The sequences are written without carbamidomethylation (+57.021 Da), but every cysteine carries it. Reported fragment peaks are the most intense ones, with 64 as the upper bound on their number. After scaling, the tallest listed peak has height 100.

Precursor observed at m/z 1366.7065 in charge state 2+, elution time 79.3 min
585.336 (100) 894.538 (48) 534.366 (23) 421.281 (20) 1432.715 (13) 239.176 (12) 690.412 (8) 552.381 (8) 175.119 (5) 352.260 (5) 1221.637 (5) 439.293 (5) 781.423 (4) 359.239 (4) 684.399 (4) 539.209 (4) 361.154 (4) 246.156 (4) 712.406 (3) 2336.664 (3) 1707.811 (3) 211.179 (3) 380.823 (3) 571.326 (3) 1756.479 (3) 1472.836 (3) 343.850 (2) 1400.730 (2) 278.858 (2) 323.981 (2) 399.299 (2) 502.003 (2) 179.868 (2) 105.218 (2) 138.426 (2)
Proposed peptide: [+26.0157]-VLLSICSLLCDPNPDDPLVPEIAR, high
Modified residues: an acetaldehyde adduct on the N-terminus | Precursor mass error: +2.2 ppm | Share of listed intensity explained: 83% | Bonds covered: 13 of 23 | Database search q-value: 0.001
Ion assignments: {"y1": 175.119, "y2": 246.156, "y3": 359.239, "y5": 585.336, "y6": 684.399, "y8": 894.538, "y11": 1221.637, "y15": 1707.811, "b2": 239.176, "b3": 352.260, "b4": 439.293, "b5": 552.381, "b6": 712.406, "b4-H2O": 421.281, "b5-H2O": 534.366, "b7-H2O": 781.423, "a2": 211.179, "internal SIC": 361.154, "internal PNPDD": 539.209}

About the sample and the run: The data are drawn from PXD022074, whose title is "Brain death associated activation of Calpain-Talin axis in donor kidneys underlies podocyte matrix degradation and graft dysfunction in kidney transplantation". Sample origin: Homo sapiens. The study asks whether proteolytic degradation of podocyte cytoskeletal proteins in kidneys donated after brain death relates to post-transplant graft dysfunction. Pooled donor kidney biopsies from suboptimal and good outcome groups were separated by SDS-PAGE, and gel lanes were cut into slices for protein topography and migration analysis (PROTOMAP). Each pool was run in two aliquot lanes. Sample details: run type: fraction series; material: kidney cortex biopsy, pooled; fraction: gel slice 22. Enzymatic digestion was performed using trypsin. Tandem mass spectra were obtained on Q Exactive HF.